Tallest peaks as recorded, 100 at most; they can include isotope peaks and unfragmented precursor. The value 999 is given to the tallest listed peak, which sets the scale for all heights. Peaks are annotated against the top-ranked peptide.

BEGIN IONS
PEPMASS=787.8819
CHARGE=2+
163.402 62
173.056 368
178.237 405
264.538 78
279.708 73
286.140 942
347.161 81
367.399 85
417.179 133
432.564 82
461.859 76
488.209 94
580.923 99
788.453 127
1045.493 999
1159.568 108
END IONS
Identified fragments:
y8 1045.493
b1 173.056
b2 286.140
b3 417.179
Sequences that fit:
- [+43.0058]-ELMLPENFFTYK (confidence 40%)
Neutral mass: 1573.749 Da

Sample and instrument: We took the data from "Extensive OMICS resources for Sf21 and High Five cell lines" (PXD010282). Organisms in this study: Spodoptera frugiperda and Trichoplusia ni. Experimental condition: strain: High Five; material: cells; extract: tryptic peptides, high pH reversed-phase prefractionated; method: MaxQuant Andromeda peak list, HCD FTMS. Proteins were subjected to digestion with trypsin. Charge deconvolution was applied to those fragments whose charge was readable.